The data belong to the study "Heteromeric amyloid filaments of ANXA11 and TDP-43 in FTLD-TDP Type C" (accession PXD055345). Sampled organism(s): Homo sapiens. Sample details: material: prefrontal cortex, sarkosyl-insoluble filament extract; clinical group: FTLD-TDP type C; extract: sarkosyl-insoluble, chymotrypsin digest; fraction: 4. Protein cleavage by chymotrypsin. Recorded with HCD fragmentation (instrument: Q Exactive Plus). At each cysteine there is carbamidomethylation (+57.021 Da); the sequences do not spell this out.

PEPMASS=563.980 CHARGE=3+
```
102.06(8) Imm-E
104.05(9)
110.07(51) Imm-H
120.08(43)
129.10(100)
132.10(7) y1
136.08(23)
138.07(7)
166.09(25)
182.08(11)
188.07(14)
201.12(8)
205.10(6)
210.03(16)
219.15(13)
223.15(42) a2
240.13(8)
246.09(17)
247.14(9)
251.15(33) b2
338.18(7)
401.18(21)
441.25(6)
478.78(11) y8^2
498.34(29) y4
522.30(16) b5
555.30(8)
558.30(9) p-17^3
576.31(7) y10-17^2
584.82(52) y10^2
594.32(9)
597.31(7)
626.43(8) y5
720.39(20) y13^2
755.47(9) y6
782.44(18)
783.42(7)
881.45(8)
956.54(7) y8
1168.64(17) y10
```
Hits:
1. HITGLPDNSEKPRLL (0.99)
Intensity explained: 45%
From protein: Intermembrane lipid transfer protein VPS13A (VPS13A, Q96RL7)
Location: 541-555
Species: Homo sapiens
Neutral mass: 1688.918 Da